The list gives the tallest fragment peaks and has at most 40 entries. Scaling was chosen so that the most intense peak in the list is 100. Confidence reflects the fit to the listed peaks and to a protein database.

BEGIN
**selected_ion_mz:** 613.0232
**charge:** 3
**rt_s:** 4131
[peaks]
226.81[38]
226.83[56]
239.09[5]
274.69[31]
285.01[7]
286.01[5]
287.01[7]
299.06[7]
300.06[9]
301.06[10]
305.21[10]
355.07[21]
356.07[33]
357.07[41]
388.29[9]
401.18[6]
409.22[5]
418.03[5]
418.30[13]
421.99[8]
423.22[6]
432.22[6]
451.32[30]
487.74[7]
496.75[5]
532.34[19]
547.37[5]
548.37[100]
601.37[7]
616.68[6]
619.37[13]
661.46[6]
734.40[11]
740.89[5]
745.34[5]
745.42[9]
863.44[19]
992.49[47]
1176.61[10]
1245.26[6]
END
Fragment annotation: 274.69: y2²⁺; 305.21: whole tag; 418.30: b1; 451.32: y1; 532.34: b2; 548.37: y2; 601.37: b3-H2O; 619.37: b3; 661.46: y3; 734.40: b4; 863.44: b5; 992.49: b6; 1176.61: b8
Ranked matches:
* [TMTpro]-INSN[Deamidated]EELALPK[TMTpro]: 99%
Modifications: a TMTpro tag on the N-terminus, deamidation on N4 and a TMTpro tag on K11; Calculated mass: 1836.0490 Da; Bonds covered: 9 of 10; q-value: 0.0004; Observed mass: 1836.048 Da; Order not fixed by the main ion series: L7-A8

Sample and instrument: Proteolysis: trypsin. Mass spectrometer used: Orbitrap Fusion Lumos.